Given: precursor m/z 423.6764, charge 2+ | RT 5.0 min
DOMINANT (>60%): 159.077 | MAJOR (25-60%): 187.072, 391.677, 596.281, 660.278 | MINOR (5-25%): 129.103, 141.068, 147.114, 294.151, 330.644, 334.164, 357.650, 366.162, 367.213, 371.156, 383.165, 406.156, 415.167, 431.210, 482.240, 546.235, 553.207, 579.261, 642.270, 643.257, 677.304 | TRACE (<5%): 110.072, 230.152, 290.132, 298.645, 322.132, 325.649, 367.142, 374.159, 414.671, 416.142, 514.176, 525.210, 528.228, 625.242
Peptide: DANDHM(ox)K
Conf.: 99%
Modified residues: oxidation on M6; Error: +5.3 ppm; Matched intensity: 86%; Cleavages seen: 6 of 6; Protein match: Ribosome-recycling factor (frr, A0A8S0WHA8); Residues: 134-140; Species: Acididesulfobacillus acetoxydans; Order taken from the database: none
Ion assignments: [(110.072, "imm(H)"), (129.103, "y(1)-H2O"), (147.114, "y(1)"), (159.077, "a(2)"), (187.072, "b(2)"), (230.152, "y(2)-CH4SO"), (294.151, "y(2)"), (298.645, "y(5)-CH4SO^2"), (322.132, "y(5)-NH3^2"), (330.644, "y(5)^2"), (334.164, "y(6)-CH4SO^2"), (357.650, "y(6)-NH3^2"), (366.162, "y(6)^2"), (367.213, "y(3)-CH4SO"), (391.677, "precursor-CH4SO^2"), (414.671, "precursor-H2O^2"), (415.167, "precursor-NH3^2"), (416.142, "b(4)"), (431.210, "y(3)"), (482.240, "y(4)-CH4SO"), (514.176, "internal NDHM(ox)"), (525.210, "a(5)"), (528.228, "y(4)-H2O"), (546.235, "y(4)"), (553.207, "b(5)"), (596.281, "y(5)-CH4SO"), (642.270, "y(5)-H2O"), (643.257, "y(5)-NH3"), (660.278, "y(5)")]

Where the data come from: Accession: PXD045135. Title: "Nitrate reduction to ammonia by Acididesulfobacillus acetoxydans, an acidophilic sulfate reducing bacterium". Sample species: Acididesulfobacillus acetoxydans. The enzyme used for digestion was trypsin. Instrument: Orbitrap Exploris 480 (fragmentation by HCD).